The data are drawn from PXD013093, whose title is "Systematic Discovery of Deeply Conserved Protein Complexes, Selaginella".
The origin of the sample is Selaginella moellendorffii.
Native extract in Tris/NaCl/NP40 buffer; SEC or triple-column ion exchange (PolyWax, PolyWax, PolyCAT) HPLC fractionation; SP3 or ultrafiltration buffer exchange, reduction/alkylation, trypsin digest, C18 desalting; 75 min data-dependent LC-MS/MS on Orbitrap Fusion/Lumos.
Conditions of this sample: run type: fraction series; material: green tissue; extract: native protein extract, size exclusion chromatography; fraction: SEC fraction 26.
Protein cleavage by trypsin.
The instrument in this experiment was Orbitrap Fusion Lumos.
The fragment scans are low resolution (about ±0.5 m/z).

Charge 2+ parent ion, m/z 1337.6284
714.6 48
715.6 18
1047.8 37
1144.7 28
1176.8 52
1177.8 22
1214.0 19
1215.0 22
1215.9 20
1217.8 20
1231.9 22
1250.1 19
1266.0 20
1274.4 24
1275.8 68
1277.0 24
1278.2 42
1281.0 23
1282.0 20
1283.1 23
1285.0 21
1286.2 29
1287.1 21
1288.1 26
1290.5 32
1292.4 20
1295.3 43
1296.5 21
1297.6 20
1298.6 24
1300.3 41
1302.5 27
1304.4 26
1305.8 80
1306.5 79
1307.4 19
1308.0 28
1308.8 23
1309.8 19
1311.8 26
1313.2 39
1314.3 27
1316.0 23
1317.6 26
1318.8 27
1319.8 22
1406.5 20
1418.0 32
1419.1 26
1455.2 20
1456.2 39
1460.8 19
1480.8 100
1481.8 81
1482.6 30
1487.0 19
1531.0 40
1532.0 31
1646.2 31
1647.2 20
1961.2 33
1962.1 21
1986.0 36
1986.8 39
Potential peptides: {"LPM[Oxidation]NEEGEIDLAAVESMDPEELVK": "probable, 90%"}
Chemical formula: C113H184N26O44S2
Calculated mass: 2673.2401 Da
Intensity explained: 27%
Cleavages seen: 7 of 23
Measured neutral mass: 2673.242 Da
Peak labels:
714.6 48 y6
715.6 18 y6 M+1
1047.8 37 y9
1144.7 28 b10
1176.8 52 y10
1177.8 22 y10 M+1
1214.0 19 n/a
1215.0 22 n/a
1215.9 20 n/a
1217.8 20 n/a
1231.9 22 n/a
1250.1 19 n/a
1266.0 20 n/a
1274.4 24 n/a
1275.8 68 y11
1277.0 24 n/a
1278.2 42 n/a
1281.0 23 n/a
1282.0 20 n/a
1283.1 23 n/a
1285.0 21 n/a
1286.2 29 n/a
1287.1 21 n/a
1288.1 26 n/a
1290.5 32 n/a
1292.4 20 n/a
1295.3 43 n/a
1296.5 21 n/a
1297.6 20 n/a
1298.6 24 n/a
1300.3 41 n/a
1302.5 27 n/a
1304.4 26 n/a
1305.8 80 n/a
1306.5 79 n/a
1307.4 19 n/a
1308.0 28 n/a
1308.8 23 n/a
1309.8 19 n/a
1311.8 26 b12-NH3
1313.2 39 n/a
1314.3 27 n/a
1316.0 23 n/a
1317.6 26 n/a
1318.8 27 n/a
1319.8 22 n/a
1406.5 20 n/a
1418.0 32 y13
1419.1 26 y13 M+1
1455.2 20 n/a
1456.2 39 n/a
1460.8 19 n/a
1480.8 100 n/a
1481.8 81 n/a
1482.6 30 n/a
1487.0 19 n/a
1531.0 40 y14
1532.0 31 y14 M+1
1646.2 31 y15
1647.2 20 y15 M+1
1961.2 33 b18
1962.1 21 b18 M+1
1986.0 36 n/a
1986.8 39 n/a